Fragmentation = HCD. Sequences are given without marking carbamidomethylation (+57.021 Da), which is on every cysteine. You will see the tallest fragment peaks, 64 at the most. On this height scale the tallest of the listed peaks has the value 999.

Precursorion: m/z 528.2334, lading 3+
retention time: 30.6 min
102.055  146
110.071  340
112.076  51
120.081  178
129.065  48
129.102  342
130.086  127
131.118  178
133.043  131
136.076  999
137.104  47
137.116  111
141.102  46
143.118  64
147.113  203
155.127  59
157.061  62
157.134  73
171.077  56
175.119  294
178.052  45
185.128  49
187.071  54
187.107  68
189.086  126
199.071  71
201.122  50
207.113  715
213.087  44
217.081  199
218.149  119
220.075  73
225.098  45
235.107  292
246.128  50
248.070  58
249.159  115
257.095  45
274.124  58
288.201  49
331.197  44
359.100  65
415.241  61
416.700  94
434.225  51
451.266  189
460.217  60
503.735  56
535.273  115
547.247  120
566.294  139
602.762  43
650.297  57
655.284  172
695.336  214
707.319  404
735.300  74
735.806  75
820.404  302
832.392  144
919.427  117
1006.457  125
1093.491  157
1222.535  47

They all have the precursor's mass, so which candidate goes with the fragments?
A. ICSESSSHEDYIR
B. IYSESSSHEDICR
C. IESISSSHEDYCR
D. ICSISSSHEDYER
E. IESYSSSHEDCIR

ICSESSSHEDYIR, candidate A. Counting the matched b and y ions gives 17 for A, 2 for B, 2 for C, 5 for D and 3 for E.

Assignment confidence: high, 99%
Peak identities:
ion	m/z
y1	175.119
y2	288.201
y3	451.266
y4	566.294
y5	695.336
y6	832.392
y6^2+	416.700
y7	919.427
y7^2+	460.217
y8	1006.457
y8^2+	503.735
y9	1093.491
y9^2+	547.247
y10	1222.535
y11^2+	655.284
y12^2+	735.300
b2	274.124
y10-H2O^2+	602.762
a2	246.128
int SE-CO	189.086
int SE-H2O	199.071
int SE	217.081
int CS-CO	220.075
int SH	225.098
int CS	248.070
Imm-E	102.055
Imm-H	110.071
Imm-C(cam)	133.043
Imm-Y	136.076
y12^2+ iso1	735.806